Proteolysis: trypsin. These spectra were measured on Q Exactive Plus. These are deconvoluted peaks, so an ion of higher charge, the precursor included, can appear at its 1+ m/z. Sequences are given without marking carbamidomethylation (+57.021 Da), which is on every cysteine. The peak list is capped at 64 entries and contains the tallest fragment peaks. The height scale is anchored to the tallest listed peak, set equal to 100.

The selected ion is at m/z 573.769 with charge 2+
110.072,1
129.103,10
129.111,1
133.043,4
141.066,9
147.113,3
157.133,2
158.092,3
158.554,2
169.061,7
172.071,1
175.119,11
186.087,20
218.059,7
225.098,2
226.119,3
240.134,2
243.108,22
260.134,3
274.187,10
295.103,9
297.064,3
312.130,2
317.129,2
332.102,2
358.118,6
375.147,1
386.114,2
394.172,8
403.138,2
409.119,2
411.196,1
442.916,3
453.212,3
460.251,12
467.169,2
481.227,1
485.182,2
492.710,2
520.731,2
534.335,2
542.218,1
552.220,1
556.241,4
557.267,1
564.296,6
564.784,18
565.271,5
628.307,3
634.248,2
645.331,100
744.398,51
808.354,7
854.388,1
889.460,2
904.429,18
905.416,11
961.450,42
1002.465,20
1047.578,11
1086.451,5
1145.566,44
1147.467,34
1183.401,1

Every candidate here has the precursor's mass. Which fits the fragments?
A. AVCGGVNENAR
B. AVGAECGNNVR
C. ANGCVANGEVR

Option C.

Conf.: confident, 99%
Assigned peaks: 175.119 [y1], 274.187 [y2], 460.251 [y4], 645.331 [y6], 744.398 [y7], 904.429 [y8], 961.450 [y9], 481.227 [y9++], 186.087 [b2], 243.108 [b3], 403.138 [b4], 557.267 [y5-NH3], 628.307 [y6-NH3], 169.061 [b2-NH3], 225.098 [b3-H2O], 386.114 [b4-NH3], 485.182 [b5-NH3], 158.092 [a2], 375.147 [a4], 172.071 [internal NG], 218.059 [internal GC], 317.129 [internal GCV], 332.102 [internal NGC], 133.043 [imm C(cam)]